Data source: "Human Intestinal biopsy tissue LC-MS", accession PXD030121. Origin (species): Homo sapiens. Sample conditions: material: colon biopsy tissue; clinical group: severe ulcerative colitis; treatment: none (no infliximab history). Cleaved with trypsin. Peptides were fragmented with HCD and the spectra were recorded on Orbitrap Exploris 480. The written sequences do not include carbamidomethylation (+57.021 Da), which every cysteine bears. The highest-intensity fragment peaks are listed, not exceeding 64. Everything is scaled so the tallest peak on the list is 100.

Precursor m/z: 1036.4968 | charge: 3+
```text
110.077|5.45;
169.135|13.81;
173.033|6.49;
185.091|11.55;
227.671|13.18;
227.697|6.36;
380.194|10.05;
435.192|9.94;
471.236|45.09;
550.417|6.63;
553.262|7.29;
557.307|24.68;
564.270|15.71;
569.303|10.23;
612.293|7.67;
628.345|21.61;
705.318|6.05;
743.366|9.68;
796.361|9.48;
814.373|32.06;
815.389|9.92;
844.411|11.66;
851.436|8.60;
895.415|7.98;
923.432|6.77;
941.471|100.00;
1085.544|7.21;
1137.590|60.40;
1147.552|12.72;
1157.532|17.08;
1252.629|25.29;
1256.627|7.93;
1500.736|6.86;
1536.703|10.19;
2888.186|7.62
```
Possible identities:
1. SYPSPGPQPPGPSWTATFDPVPTDAPTSPR - 0.90
Mass error: +0.4 ppm; Backbone bonds with an ion: 11 of 29; Specificity: one end was not made by the enzyme; Residues whose order the peaks leave open: S1-S4, P5-Q8, P9-T15, T17-F18, P20-V21, P26-R30
Annotation: 557.307 [y5]; 628.345 [y6]; 743.366 [y7]; 844.411 [y8]; 941.471 [y9]; 471.236 [y9++]; 1137.590 [y11]; 569.303 [y11++]; 1252.629 [y12]; 1500.736 [y14]; 1147.552 [y22++]; 435.192 [b4]; 814.373 [b8]; 1536.703 [b15]; 796.361 [b8-H2O]; 185.091 [int(PS)]; 380.194 [int(PGPQ)]